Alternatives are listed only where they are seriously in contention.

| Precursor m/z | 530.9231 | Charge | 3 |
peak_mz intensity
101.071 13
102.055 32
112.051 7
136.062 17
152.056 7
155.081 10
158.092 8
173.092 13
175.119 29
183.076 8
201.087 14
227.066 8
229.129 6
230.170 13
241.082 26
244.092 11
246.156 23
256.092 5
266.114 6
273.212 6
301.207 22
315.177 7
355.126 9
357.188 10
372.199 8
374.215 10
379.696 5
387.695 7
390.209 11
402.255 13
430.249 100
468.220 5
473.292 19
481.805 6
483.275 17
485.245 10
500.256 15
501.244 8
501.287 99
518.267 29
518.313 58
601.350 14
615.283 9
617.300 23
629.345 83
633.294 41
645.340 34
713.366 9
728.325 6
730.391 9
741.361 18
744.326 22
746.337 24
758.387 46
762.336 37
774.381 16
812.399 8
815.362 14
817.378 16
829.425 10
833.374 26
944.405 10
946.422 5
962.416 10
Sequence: [+229.1629]-EAAQAIFAS[+79.9663]M[+15.9949]AR
Match confidence: 0.90
Alternative assignments: none close
Error: -0.1 ppm
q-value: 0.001
From protein: Vang-like protein 2 (VANGL2, Q9ULK5)
Protein positions: 389-400
Neutral mass: 1589.747 Da
Annotated peaks:
immonium Q 101.07
immonium E 102.06
y1-NH3 158.09
y1 175.12
y2-NH3 229.13
intact tag 230.17
y2 246.16
a2 402.26
b2 430.25
a3 473.29
b3-H2O 483.28
b3 501.29
a4 601.35
b4 629.35
y8-H2O 944.41
y8 962.42

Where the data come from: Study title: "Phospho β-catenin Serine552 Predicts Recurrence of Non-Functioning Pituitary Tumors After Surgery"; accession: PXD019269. Taxonomy: Homo sapiens. Recorded for this sample: material: pituitary tumour tissue; clinical group: non-functioning pituitary tumour; extract: TiO2 phosphopeptide enrichment; tmt channels: non-invasive/non-recurrent (126), invasive (127, 129), recurrent (130); fraction: bRPLC fraction 9. Proteins were proteolysed with trypsin. Note that the data were acquired on LTQ Orbitrap with HCD fragmentation.